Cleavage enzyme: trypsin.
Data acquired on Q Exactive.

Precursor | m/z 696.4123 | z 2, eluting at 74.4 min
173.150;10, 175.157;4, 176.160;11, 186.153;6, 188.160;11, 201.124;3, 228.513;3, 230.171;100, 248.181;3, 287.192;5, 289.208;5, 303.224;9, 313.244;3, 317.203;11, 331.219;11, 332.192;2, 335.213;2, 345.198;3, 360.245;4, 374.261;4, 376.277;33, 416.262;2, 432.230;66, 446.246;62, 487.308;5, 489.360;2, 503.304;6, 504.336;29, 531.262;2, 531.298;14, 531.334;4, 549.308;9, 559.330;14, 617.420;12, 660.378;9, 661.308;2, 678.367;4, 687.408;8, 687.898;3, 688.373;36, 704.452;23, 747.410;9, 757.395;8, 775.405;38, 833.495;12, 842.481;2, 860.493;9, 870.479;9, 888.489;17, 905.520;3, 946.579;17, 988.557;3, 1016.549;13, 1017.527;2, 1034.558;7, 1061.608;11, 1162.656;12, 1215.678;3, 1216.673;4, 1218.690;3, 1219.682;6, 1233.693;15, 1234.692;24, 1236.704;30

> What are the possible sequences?
[TMT6plex]-TDLESIQK[TMT6plex]
Estimated confidence: 0.99

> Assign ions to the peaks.
mz,ion
201.12,SI internal
230.17,whole tag
303.22,a1+
331.22,b1+
376.28,y1+
446.25,b2+
487.31,y2-NH3+
504.34,y2+
531.33,a3+
559.33,b3+
617.42,y3+
660.38,a4+
687.41,p-H2O++
687.90,p-NH3++
688.37,b4+
704.45,y4+
747.41,a5+
757.40,b5-H2O+
775.41,b5+
833.50,y5+
860.49,a6+
870.48,b6-H2O+
888.49,b6+
946.58,y6+
988.56,a7+
1016.55,b7+
1061.61,y7+

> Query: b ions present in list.
b1, b2, b3, b4, b5, b6 and b7.

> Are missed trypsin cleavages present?
None present.

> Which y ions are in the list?
y1, y2, y3, y4, y5, y6 and y7.

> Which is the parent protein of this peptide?
Large ribosomal subunit protein uL4A (RPL4A, P10664), residues 154 to 161; it is shared, with other genes numbering 1.